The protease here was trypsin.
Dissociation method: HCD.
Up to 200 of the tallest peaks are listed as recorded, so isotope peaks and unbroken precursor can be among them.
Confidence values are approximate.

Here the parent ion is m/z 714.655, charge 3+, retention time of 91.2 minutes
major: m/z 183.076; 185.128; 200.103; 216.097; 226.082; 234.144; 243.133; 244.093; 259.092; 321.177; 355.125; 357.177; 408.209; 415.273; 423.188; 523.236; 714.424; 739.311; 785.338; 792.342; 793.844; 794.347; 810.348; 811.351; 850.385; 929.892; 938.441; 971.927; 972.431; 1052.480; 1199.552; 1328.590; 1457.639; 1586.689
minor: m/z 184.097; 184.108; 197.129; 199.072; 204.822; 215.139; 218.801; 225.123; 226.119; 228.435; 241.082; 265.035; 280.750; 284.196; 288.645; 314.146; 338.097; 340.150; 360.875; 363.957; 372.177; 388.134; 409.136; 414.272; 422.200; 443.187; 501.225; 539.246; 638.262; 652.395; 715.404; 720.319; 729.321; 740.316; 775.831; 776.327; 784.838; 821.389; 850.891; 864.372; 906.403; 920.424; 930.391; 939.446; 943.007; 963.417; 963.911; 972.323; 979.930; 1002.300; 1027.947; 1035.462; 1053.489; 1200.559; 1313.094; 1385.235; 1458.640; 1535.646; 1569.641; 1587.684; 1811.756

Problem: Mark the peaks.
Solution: b2-17 183.076, b2 200.103, internal-EI-28 215.139, internal-NE-28 216.097, internal-EI-18 225.123, internal-NE-18 226.082, y2 234.144, internal-EE-18 241.082, internal-EI 243.133, internal-NE 244.093, internal-EE 259.092, b3 314.146, y3 321.177, internal-NEI 357.177, internal-EIE 372.177, internal-EEE 388.134, y4 408.209, b4 443.187, y5 523.236, b5-17 539.246, y6 638.262, y13-18^2 720.319, y13^2 729.321, y7 739.311, y7 13C 740.316, y14-18^2 784.838, y14-17^2 785.338, y8-18 792.342, y14^2 793.844, y14^2 13C 794.347, y8 810.348, y8 13C 811.351, y15^2 850.385, y15^2 13C 850.891, y9-18 920.424, y9 938.441, y9 13C 939.446, y17-17^2 963.417, y17-17^2 13C 963.911, y17^2 971.927, y17^2 13C 972.431, y10-17 1035.462, y10 1052.480, y10 13C 1053.489, y11 1199.552, y11 13C 1200.559, y12 1328.590, y13 1457.639, y13 13C 1458.640, y14-17 1569.641, y14 1586.689, y14 13C 1587.684

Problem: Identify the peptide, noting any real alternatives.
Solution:
1. AQNEIEEEFNKATDDSSSK	99%

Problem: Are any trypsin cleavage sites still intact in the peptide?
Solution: n = 1; after K11.

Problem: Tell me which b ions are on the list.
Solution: b2, b3 and b4.

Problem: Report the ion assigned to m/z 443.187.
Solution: The ion observed at m/z 443.187 is b4. It represents the first 4 residues (AQNE), charge 1+.